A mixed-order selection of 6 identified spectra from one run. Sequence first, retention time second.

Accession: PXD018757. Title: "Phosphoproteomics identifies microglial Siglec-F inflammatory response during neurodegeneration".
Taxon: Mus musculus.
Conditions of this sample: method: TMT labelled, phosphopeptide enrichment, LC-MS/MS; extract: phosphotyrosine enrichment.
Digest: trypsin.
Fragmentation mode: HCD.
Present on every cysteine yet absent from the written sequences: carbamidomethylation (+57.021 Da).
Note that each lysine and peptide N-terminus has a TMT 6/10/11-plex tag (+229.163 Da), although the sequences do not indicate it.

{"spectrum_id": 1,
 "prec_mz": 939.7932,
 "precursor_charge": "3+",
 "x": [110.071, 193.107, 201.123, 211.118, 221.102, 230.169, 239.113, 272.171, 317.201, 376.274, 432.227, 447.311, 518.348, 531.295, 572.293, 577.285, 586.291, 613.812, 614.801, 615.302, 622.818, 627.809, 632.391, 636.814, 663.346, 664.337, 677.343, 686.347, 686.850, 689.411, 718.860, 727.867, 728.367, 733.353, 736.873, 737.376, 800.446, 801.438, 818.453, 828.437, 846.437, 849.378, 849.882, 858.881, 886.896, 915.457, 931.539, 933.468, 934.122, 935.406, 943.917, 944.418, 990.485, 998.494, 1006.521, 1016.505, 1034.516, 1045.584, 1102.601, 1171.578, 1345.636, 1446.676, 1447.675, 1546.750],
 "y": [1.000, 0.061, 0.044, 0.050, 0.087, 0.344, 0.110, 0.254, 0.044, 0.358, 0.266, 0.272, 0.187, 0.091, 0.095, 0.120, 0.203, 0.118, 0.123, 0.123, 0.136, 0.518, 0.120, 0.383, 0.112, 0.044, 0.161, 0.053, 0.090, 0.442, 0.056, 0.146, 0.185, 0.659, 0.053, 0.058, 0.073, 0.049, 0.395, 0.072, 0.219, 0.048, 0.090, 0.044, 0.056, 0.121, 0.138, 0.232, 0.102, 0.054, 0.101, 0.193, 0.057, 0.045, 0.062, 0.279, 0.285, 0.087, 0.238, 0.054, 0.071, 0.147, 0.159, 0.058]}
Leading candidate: SDVSDISTHTVTY[+79.9663]GNIEGNAAK
Estimated confidence: 98%
Peak labels:
y1 376.27
y2 447.31
y3 518.35
y4 632.39
y5 689.41
y6 818.45
y7 931.54
y8 1045.58
y9 1102.60
y10 1345.64
y11 1446.68
b1 317.20
b2 432.23
b3 531.30
b5 733.35
b6 846.44
b7 933.47
b8 1034.52
b9 1171.58
b9++ 586.29
b10++ 636.81
b11++ 686.35
b12++ 736.87
b14++ 886.90
b15++ 943.92
y6-H2O 800.45
b7-H2O 915.46
b8-H2O 1016.51
b9-H2O++ 577.29
b10-H2O++ 627.81
b11-H2O++ 677.34
b12-H2O++ 727.87
b13-H2O++ 849.38
b15-NH3++ 935.41
a8 1006.52
p-NH3+++ 934.12
internal IS 201.12
internal TH-CO 211.12
internal TH-H2O 221.10
internal TH 239.11
immonium H 110.07
tag ion 230.17
b12-H2O++ iso1 728.37
b12++ iso1 737.38
b13-H2O++ iso1 849.88
b15++ iso1 944.42
y11 iso1 1447.68
Retention time: 81.2 min

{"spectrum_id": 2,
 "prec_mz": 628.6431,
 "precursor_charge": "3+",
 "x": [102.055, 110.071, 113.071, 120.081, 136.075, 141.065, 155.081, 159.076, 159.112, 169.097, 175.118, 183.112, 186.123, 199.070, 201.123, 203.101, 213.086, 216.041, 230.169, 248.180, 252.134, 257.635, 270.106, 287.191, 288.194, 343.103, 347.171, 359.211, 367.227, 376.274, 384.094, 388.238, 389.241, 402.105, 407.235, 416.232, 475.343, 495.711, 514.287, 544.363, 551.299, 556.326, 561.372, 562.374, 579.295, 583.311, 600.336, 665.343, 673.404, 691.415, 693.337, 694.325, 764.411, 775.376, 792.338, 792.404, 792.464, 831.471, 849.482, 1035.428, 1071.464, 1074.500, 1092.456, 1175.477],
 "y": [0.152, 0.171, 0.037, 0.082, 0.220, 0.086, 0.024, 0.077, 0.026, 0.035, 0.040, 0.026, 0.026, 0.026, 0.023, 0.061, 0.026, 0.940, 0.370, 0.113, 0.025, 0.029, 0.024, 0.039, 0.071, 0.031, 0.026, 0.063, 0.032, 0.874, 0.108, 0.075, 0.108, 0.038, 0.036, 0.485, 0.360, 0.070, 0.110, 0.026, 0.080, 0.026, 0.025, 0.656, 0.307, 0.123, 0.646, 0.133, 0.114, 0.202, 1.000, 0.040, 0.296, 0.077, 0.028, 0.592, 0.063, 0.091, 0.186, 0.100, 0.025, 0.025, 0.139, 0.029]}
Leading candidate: EGYNVY[+79.9663]GTESVK
Estimated confidence: 99%
Peak labels:
y1 376.27
y2 475.34
y3 562.37
y4 691.42
y5 792.46
y6 849.48
b1 359.21
b2 416.23
b3 579.30
b4 693.34
b5 792.40
b6 1035.43
b7 1092.46
y3-H2O 544.36
y4-H2O 673.40
y6-H2O 831.47
y7-H2O 1074.50
b5-NH3 775.38
a2 388.24
a3 551.30
a4 665.34
a5 764.41
internal GT-H2O 141.07
internal GT 159.08
internal VY[+79.9663] 343.10
internal Y[+79.9663]GT-H2O 384.09
internal Y[+79.9663]GT 402.11
immonium E 102.06
immonium Y 136.08
immonium Y(ph) 216.04
tag ion 230.17
Retention time: 76.4 min

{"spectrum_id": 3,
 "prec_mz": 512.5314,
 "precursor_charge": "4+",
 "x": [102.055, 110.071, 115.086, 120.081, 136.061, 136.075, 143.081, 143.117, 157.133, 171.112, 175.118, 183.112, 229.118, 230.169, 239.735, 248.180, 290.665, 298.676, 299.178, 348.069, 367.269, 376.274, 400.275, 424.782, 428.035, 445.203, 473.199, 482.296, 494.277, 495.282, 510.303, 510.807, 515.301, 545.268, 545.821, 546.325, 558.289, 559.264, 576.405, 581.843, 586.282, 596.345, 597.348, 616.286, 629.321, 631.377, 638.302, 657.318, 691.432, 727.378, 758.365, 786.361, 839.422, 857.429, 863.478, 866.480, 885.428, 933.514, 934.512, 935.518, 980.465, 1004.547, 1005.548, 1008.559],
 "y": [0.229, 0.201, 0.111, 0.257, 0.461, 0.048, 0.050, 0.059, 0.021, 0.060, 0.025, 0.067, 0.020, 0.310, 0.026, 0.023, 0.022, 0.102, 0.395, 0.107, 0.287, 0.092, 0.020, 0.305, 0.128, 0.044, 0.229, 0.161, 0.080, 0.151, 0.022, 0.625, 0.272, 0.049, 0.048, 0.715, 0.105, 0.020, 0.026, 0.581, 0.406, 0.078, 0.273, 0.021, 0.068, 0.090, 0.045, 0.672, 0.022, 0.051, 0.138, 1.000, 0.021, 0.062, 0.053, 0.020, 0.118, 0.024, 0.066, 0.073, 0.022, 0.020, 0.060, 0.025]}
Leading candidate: Y[+79.9663]LAEVAAGDDKK
Estimated confidence: 99%
Peak labels:
y1 376.27
y2++ 367.27
y3++ 424.78
y4++ 482.30
y5++ 510.81
y6++ 546.33
y7++ 581.84
y8++ 631.38
b1 473.20
b2 586.28
b3 657.32
b4 786.36
b5 885.43
a1 445.20
a2 558.29
a3 629.32
a4 758.37
a5 857.43
internal AA-CO 115.09
internal AA 143.08
internal VA-CO 143.12
internal VA 171.11
internal EV 229.12
immonium E 102.06
immonium Y 136.08
tag ion 230.17
Retention time: 84.3 min

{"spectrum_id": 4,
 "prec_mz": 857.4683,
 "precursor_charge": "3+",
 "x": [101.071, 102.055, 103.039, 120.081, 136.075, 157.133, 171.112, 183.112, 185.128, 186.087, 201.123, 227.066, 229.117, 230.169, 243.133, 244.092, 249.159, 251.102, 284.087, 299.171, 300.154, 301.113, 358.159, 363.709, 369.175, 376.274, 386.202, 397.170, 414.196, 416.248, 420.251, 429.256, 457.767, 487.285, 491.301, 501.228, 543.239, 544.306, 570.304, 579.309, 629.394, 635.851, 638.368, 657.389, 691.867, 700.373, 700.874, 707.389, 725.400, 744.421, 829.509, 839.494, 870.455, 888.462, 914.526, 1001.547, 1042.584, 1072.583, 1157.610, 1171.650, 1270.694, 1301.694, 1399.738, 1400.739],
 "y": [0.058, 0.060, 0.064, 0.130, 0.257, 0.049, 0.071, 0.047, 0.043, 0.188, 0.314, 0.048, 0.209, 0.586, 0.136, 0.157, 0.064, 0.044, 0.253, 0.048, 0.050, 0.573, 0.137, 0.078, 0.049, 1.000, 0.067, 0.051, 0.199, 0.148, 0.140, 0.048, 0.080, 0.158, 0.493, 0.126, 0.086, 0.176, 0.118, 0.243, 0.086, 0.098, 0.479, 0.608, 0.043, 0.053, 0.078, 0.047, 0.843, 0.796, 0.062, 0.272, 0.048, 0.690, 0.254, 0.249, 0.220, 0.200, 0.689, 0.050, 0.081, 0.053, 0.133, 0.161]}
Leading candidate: WAGLSIGQDIEVALYSFDK
Estimated confidence: 99%
Peak labels:
y1 376.27
y2 491.30
y3 638.37
y4 725.40
y5 888.46
y6 1001.55
y7 1072.58
y8 1171.65
y10++ 707.39
b1 416.25
b2 487.29
b3 544.31
b4 657.39
b5 744.42
b7 914.53
b8 1042.58
b9 1157.61
b10 1270.69
b11 1399.74
y5-H2O 870.46
b6-H2O 839.49
a4 629.39
internal AL-CO 157.13
internal GL 171.11
internal LS-H2O 183.11
internal AL 185.13
internal GQ 186.09
internal LS 201.12
internal DI 229.12
internal IE 243.13
internal QD 244.09
internal YS 251.10
internal IGQ 299.17
internal EVA 300.15
internal GQD 301.11
internal DIE 358.16
internal SIGQ 386.20
internal IGQD 414.20
immonium Q 101.07
immonium E 102.06
immonium F 120.08
immonium Y 136.08
tag ion 230.17
b11 iso1 1400.74
Retention time: 153.1 min

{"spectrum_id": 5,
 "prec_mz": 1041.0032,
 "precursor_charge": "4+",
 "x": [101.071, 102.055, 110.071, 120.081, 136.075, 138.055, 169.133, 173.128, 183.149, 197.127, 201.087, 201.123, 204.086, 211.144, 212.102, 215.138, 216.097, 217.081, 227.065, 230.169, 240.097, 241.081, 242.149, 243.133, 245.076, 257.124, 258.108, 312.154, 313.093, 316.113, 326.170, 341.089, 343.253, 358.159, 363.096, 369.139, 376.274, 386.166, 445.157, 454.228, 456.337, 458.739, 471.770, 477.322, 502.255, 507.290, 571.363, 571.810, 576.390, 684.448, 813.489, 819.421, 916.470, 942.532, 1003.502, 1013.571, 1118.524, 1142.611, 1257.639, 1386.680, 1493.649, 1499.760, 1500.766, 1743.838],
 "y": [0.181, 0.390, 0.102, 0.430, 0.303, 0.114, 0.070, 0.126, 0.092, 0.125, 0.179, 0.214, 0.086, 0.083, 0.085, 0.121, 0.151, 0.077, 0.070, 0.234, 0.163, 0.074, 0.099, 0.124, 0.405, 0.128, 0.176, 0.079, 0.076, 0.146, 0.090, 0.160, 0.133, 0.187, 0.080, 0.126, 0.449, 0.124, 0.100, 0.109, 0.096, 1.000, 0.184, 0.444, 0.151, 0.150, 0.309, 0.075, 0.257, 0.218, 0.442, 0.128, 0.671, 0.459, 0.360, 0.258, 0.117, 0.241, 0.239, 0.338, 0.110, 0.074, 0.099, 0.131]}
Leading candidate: IIDLEEAEDEIEDIQQEITVLSQCDSPY[+79.9663]VTK
Estimated confidence: 99%
Peak labels:
y1 376.27
y2 477.32
y3 576.39
y4 819.42
y5 916.47
y5++ 458.74
y6 1003.50
y6++ 502.26
y7 1118.52
y10 1493.65
b1 343.25
b2 456.34
b3 571.36
b4 684.45
b5 813.49
b6 942.53
b7 1013.57
b8 1142.61
b9 1257.64
b10 1386.68
b11 1499.76
b13 1743.84
internal TV-CO 173.13
internal IT-H2O 197.13
internal EA 201.09
internal TV 201.12
internal IT 215.14
internal SQ 216.10
internal ED-CO 217.08
internal ED-H2O 227.07
internal QE-H2O 240.10
internal IQ 242.15
internal LE 243.13
internal ED 245.08
internal QQ 257.12
internal QE 258.11
internal PY[+79.9663]-CO 313.09
internal AED 316.11
internal PY[+79.9663] 341.09
internal DLE 358.16
internal CDS 363.10
internal QQE 386.17
internal EAED 445.16
immonium Q 101.07
immonium E 102.06
immonium Y 136.08
tag ion 230.17
b11 iso1 1500.77
Retention time: 153.9 min

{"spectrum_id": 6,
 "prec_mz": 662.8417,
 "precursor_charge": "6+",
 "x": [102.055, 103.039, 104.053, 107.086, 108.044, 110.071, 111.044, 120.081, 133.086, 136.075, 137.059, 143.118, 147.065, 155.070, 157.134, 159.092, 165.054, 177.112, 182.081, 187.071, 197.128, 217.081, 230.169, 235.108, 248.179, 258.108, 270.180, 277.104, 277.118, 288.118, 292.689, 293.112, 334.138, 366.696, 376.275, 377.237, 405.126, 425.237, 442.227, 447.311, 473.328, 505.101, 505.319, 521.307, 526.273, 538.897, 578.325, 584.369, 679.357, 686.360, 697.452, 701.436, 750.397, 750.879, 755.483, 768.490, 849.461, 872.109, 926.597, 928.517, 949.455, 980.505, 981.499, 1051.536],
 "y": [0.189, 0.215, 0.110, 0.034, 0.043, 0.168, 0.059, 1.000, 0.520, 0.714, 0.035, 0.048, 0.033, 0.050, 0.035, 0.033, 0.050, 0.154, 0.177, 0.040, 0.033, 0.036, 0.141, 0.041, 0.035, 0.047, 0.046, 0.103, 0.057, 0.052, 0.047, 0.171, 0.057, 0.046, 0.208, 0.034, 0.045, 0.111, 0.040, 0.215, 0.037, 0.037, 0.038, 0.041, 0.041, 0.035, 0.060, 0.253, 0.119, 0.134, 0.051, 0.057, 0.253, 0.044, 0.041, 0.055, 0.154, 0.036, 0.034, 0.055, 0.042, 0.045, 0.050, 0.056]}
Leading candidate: FQSSAVMALQEASEAYLVGLFEDTNLCAIHAK
Estimated confidence: 99%
Peak labels:
y1 376.28
y2 447.31
y3 584.37
y3++ 292.69
y4 697.45
y5 768.49
y6 928.52
y7++ 521.31
y8++ 578.33
y10++ 686.36
y11++ 750.88
b1 377.24
b4 679.36
b5 750.40
b6 849.46
b7 980.51
b8 1051.54
internal SE 217.08
internal AY 235.11
internal QE 258.11
internal LVG 270.18
internal FE 277.12
internal EAS 288.12
internal ALQE 442.23
immonium E 102.06
immonium M 104.05
immonium H 110.07
immonium F 120.08
immonium Y 136.08
tag ion 230.17
b7 iso1 981.50
Retention time: 152.5 min